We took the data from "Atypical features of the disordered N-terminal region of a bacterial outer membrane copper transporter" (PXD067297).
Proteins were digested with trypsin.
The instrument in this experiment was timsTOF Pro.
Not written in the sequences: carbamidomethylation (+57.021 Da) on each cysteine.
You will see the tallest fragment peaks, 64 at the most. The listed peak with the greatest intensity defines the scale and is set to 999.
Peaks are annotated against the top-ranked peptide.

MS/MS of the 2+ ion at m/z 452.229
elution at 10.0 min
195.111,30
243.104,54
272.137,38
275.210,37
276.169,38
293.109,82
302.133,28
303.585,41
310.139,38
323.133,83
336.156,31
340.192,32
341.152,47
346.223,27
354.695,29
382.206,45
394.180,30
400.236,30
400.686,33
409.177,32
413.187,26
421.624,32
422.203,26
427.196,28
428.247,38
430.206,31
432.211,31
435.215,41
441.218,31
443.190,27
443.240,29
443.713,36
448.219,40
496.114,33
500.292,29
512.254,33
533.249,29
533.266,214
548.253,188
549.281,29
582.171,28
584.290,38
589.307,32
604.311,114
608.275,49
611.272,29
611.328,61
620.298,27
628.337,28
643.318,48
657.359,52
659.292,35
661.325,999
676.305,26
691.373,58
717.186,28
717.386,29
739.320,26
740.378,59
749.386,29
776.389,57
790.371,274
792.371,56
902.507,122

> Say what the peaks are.
mz,ion
533.266,y5+
604.311,y6+
661.325,y7+
790.371,y8+
643.318,y7-H2O+
443.713,parent-NH3++
302.133,internal TAE

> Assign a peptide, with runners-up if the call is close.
{"LEGATAEGR": "99%"}

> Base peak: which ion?
m/z 661.325 is y7+: the last 7 residues (GATAEGR), charge 1+.

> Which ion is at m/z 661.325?
That's y7+ at m/z 661.325, in other words the last 7 residues (GATAEGR), charge 1+.

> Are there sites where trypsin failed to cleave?
No site was missed.